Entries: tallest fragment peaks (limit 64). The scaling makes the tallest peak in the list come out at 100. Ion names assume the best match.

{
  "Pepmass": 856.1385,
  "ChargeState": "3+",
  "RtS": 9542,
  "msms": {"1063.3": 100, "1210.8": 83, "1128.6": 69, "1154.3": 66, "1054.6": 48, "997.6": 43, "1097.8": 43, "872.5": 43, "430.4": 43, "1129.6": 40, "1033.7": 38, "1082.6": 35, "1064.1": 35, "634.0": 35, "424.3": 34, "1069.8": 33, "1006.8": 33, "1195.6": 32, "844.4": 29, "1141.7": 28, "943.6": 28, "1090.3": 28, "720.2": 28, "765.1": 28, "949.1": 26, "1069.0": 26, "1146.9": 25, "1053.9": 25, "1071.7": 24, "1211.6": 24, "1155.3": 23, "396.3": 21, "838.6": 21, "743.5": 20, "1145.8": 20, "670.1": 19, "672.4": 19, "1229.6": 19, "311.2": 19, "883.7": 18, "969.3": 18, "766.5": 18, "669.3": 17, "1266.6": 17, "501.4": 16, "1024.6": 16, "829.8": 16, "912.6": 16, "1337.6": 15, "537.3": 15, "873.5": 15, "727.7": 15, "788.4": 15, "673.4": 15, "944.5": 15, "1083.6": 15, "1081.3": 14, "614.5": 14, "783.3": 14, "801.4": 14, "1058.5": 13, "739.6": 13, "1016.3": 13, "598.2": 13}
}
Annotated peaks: 311.2: b3-18 | 424.3: b4-18 | 430.4: y4 | 501.4: y5 | 537.3: b5-18 | 614.5: y6 | 634.0: b12^2 | 669.3: b13^2 | 720.2: b14^2 | 739.6: b15-18^2 | 743.5: y7 | 783.3: b7 | 872.5: y8 | 873.5: y8 isotope | 883.7: y18-18^2 | 912.6: b18^2 | 943.6: y9 | 944.5: y9 isotope | 949.1: y19^2 | 1006.8: y20^2 | 1024.6: b20-18^2 | 1033.7: b20^2 | 1063.3: y21^2 | 1069.0: b21^2 | 1071.7: y10 | 1082.6: b10 | 1083.6: b10 isotope | 1097.8: b22^2 | 1128.6: y11 | 1129.6: y11 isotope | 1154.3: b23^2 | 1195.6: b11 | 1210.8: b24^2 | 1229.6: y12 | 1266.6: b12
Suggested sequence: EQAILDLGELLAATGQAEELAGLIK
Posterior probability: 0.99
Modified residues: none
Elemental formula: C113H192N28O39
Bond coverage: 19 of 24
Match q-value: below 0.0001
Neutral mass: 2565.394 Da

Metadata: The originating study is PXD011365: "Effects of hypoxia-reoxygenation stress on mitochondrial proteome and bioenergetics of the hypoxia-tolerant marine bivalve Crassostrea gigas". Organism of origin: Magallana gigas. Sample details: material: gill mitochondria; extract: phosphoprotein-enriched mitochondrial proteins. The digesting enzyme was trypsin. Which fragmentation method? CID. The fragment scans are low resolution (about ±0.5 m/z).